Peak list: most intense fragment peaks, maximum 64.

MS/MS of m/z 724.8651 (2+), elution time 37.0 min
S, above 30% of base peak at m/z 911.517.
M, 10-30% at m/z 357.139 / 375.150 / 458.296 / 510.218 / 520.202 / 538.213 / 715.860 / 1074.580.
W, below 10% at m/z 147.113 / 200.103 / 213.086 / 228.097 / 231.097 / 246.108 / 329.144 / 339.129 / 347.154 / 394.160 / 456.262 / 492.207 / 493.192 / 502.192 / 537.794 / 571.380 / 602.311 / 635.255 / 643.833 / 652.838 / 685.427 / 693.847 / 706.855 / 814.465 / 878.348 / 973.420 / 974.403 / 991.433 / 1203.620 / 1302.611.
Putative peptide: SGTEYPENLPTLK
Match probability: 99%
Modified residues: none
Error: -2.6 ppm
Order not fixed by the main ion series: S1-G2, P10-L12
Assigned peaks: 147.113 [y1] | 213.086 [TE-H2O internal] | 228.097 [b3-H2O] | 231.097 [TE internal] | 246.108 [b3] | 347.154 [a4] | 357.139 [b4-H2O] | 375.150 [b4] | 394.160 [TEY internal] | 456.262 [y8 2+] | 458.296 [y4] | 510.218 [a5] | 520.202 [b5-H2O] | 537.794 [y9 2+] | 538.213 [b5] | 571.380 [y5] | 602.311 [y10 2+] | 643.833 [y11-H2O 2+] | 652.838 [y11 2+] | 685.427 [y6] | 715.860 [prec-H2O 2+] | 814.465 [y7] | 878.348 [b8] | 911.517 [y8] | 973.420 [b9-H2O] | 974.403 [b9-NH3] | 991.433 [b9] | 1074.580 [y9] | 1203.620 [y10] | 1302.611 [b12]

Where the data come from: The sample: run type: standard. Fragmentation method: HCD. Source: synthetic peptides.